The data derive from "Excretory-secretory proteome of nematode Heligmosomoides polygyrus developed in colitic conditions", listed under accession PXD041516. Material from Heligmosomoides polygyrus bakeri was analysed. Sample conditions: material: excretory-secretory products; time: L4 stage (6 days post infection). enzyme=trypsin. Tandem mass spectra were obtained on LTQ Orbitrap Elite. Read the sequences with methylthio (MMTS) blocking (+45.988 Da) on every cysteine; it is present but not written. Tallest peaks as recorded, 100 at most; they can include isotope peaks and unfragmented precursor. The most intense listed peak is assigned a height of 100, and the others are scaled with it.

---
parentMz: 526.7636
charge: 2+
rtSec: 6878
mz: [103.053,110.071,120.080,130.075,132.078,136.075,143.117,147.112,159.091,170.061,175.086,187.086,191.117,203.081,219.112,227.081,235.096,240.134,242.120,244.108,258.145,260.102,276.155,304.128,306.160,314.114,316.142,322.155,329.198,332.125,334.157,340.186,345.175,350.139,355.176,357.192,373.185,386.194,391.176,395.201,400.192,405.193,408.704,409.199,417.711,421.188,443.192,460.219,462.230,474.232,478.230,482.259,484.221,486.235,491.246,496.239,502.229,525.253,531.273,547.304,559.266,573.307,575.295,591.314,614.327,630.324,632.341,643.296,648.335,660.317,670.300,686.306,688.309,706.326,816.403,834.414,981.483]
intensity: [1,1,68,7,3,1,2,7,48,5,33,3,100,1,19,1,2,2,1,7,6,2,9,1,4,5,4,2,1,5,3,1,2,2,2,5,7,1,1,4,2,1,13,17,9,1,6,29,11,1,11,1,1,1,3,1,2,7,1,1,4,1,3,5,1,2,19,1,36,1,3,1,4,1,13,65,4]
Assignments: y1 +K = 147.112, y2 +E = 276.155, y3 +W[Oxidation] = 478.230, y4 +I = 591.314, y5 +G = 648.335, y6 +W = 834.414, y6++ = 417.711, y7 +F = 981.483, y7++ = 491.246, b2 +AF = 219.112, b3 +W = 405.193, b5 +GI = 575.295, y2-H2O = 258.145, y3-H2O = 460.219, y4-H2O = 573.307, y5-H2O = 630.324, y6-H2O = 816.403, y6-H2O++ = 408.704, y6-NH3++ = 409.199, a2 = 191.117, a5 = 547.304, internal WG = 244.108, internal W[Oxidation]E-CO = 304.128, internal FW-CO = 306.160, internal W[Oxidation]E-H2O = 314.114, internal W[Oxidation]E = 332.125, internal FW = 334.157, internal WGI = 357.192, internal GIW[Oxidation] = 373.185, internal FWG = 391.176, internal GIW[Oxidation]E = 502.229, internal WGIW[Oxidation] = 559.266, Imm-F = 120.080, Imm-W = 159.091
Best hit: AFWGIW[Oxidation]EK
Match confidence: 90%
Alternatives: -
Mods: oxidation on W6
Molecular formula: C53H69N11O12
Calculated mass: 1051.5127 Da
Mass error: -0.1 ppm
Intensity explained: 78%
Bonds covered: 7 of 7
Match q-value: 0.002
Protein match: Myoglobin-1 (myb-1, G3C8V8)
Observed mass: 1051.513 Da
Stretches of unproven order: none